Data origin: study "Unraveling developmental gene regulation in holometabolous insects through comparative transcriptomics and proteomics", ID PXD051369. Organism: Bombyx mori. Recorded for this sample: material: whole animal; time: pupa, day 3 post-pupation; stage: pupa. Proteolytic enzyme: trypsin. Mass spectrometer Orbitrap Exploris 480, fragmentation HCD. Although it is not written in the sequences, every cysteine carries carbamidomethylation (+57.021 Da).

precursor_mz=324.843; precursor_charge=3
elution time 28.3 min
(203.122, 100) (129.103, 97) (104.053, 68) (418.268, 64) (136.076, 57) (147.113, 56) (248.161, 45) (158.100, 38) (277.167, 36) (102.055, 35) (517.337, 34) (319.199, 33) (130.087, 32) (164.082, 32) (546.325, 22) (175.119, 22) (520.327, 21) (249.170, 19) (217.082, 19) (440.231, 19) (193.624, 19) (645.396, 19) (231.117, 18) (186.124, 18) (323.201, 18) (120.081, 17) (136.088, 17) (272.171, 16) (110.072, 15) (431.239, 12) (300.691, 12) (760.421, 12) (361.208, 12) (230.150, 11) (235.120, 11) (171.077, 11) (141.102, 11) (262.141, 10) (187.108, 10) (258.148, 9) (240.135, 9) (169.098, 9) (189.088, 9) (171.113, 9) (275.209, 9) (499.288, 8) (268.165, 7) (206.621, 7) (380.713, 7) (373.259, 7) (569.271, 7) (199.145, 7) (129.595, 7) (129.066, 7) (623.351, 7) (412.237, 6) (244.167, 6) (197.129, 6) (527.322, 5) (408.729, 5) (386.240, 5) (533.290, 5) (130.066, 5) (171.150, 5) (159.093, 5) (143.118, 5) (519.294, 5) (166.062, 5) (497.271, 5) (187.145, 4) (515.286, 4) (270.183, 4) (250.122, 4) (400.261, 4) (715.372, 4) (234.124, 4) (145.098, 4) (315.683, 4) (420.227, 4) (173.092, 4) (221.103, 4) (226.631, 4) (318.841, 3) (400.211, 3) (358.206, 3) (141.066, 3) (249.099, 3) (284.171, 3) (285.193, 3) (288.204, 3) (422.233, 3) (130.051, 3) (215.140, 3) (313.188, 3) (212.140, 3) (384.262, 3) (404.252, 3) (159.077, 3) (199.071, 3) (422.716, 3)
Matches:
1) (+26)-HLYEEKK (confidence 0.75)
2) another sequence or form (confidence 0.25)
Precursor neutral mass: 971.507 Da
Ion assignments: y1-H2O (129.103) | imm(Y) (136.076) | y1 (147.113) | b2 (277.167) | imm(E) (102.055) | y1-NH3 (130.087) | b1 (164.082) | a2 (249.170) | b3 (440.231) | y3-H2O^2 (193.624) | a1 (136.088) | imm(H) (110.072) | y4-H2O^2 (258.148) | y2 (275.209) | b4 (569.271) | y2-NH3^2 (129.595) | a3 (412.237) | y3-H2O (386.240) | y4 (533.290) | y4-H2O (515.286) | precursor-H2O^3 (318.841) | y3 (404.252)